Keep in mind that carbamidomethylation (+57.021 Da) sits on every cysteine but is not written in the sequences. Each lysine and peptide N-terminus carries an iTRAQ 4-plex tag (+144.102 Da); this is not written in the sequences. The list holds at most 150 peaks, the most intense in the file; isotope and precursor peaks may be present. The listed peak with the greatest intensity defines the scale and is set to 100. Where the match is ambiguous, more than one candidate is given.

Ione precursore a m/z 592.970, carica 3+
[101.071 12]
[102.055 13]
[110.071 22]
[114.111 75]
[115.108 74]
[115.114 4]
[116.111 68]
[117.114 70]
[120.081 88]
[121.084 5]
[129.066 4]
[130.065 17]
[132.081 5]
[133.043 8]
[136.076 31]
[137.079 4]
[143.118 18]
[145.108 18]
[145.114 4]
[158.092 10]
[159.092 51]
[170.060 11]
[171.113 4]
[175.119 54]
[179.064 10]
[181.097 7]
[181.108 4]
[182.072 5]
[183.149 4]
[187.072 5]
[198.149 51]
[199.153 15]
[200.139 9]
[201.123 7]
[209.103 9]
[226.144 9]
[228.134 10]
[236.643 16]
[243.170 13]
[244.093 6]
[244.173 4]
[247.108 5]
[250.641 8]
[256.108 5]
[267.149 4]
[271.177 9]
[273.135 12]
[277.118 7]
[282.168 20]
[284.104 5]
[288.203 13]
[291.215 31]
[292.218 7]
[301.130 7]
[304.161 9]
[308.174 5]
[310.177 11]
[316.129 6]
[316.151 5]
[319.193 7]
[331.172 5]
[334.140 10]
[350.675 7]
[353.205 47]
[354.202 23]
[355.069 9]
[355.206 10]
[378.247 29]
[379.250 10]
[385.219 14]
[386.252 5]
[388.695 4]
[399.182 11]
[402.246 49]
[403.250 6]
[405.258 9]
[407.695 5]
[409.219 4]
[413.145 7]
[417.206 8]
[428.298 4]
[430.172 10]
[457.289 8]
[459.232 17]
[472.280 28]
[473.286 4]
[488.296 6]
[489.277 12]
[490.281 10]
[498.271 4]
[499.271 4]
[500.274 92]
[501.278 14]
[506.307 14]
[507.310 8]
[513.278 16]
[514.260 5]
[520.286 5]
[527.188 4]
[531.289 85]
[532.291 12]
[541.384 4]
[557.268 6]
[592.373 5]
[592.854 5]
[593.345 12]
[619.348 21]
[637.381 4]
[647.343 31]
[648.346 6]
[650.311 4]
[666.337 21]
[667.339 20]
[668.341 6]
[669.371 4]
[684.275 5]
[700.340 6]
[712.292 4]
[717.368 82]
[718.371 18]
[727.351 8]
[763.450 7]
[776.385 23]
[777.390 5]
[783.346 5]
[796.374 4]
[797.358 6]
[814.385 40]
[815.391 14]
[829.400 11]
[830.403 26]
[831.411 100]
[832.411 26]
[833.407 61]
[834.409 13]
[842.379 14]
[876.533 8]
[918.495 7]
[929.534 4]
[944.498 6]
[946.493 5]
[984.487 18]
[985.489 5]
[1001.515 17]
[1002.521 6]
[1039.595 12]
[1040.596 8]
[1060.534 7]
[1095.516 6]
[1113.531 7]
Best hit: HAFFEGLNWENIR (high)
Mods: only the fixed ones; Molecular formula: C80[13C]3H117N22[15N]O21; Theoretical neutral mass: 1775.8865 Da; Intensity explained: 68%; Bond coverage: 12 of 12; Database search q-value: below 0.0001; From protein: Serine/threonine-protein kinase MRCK beta (Cdc42bpb, Q7TT50); Residues: 339-351; Species: Mus musculus; Measured neutral mass: 1775.888 Da; Order not fixed by the main ion series: none
Identified fragments: 102.055: immonium E, 110.071: immonium H, 114.111: tag reporter, 115.108: tag reporter, 115.114: tag reporter, 116.111: tag reporter, 117.114: tag reporter, 120.081: immonium F, 121.084: immonium F M+1, 143.118: internal GL-CO, 145.108: intact tag, 158.092: y1-NH3, 159.092: immonium W, 171.113: internal GL, 175.119: y1, 187.072: internal EG, 200.139: internal LN-CO, 228.134: internal LN, 244.093: internal EN, 250.641: b3++, 271.177: y2-NH3, 273.135: internal NW-CO, 277.118: internal FE, 282.168: b1, 288.203: y2, 301.130: internal NW, 316.129: internal WE, 334.140: internal FEG, 350.675: y5-NH3++, 353.205: b2, 385.219: y3-NH3, 388.695: b5++, 402.246: y3, 403.250: y3 M+1, 407.695: y6-NH3++, 417.206: b6++, 430.172: internal NWE, 472.280: a3, 473.286: a3 M+1, 500.274: b3, 501.278: b3 M+1, 513.278: y4-H2O, 514.260: y4-NH3, 531.289: y4, 532.291: y4 M+1, 557.268: y9-NH3++, 619.348: a4, 647.343: b4, 648.346: b4 M+1, 700.340: y5-NH3, 717.368: y5, 718.371: y5 M+1, 776.385: b5, 777.390: b5 M+1, 814.385: y6-NH3, 815.391: y6-NH3 M+1, 831.411: y6, 832.411: y6 M+1, 833.407: b6, 834.409: b6 M+1, 918.495: a7, 944.498: y7, 946.493: b7, 984.487: y8-NH3, 985.489: y8-NH3 M+1, 1001.515: y8, 1002.521: y8 M+1, 1060.534: b8, 1113.531: y9-NH3

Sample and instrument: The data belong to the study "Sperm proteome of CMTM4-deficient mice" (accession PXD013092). The sample originates from Mus musculus. Digested with trypsin. Which instrument? Q Exactive.